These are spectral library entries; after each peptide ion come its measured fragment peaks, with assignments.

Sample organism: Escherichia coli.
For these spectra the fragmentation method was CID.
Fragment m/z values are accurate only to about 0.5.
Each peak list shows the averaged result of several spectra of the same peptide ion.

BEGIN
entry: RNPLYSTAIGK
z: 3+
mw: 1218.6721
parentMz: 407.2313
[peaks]
(136.40 5)
(175.10 7)
(204.20 3) (y_2)
(227.10 18)
(241.10 17) (b_4²⁺)
(245.10 1)
(260.80 9)
(271.10 9) (b_2)
(279.80 2)
(282.40 3)
(288.60 9) (y_6²⁺)
(314.20 2)
(317.20 4) (y_3)
(322.70 7) (b_5²⁺)
(331.10 2)
(357.20 1)
(358.20 6)
(361.50 2)
(363.30 4)
(366.20 12) (b_6²⁺)
(368.10 5) (b_3)
(370.20 13) (y_7²⁺ or y_4-H2O)
(371.00 4)
(372.20 3)
(374.10 2)
(379.20 10)
(380.30 2)
(384.70 3)
(388.10 4) (y_4)
(390.10 9)
(391.20 2)
(395.20 100)
(396.30 8)
(397.30 4)
(398.50 8)
(399.00 3)
(434.00 2)
(443.20 3)
(452.20 3) (b_8²⁺)
(474.50 3)
(481.20 15) (b_4)
(482.20 5) (b_4 13C)
(489.30 4) (y_5)
(492.90 5)
(497.80 2)
(508.70 8) (b_9²⁺)
(519.40 1)
(525.70 2)
(537.30 4) (b_10²⁺)
(545.20 2)
(551.40 2)
(553.50 5)
(554.80 2)
(562.10 2)
(576.20 9) (y_6)
(577.30 2) (y_6 13C)
(644.30 4) (b_5)
(645.30 2) (b_5 13C)
(682.20 1)
(703.30 3)
(721.30 9) (y_7-H2O)
(731.50 1)
(739.40 13) (y_7)
(740.10 4)
END
Chance of being right: 99%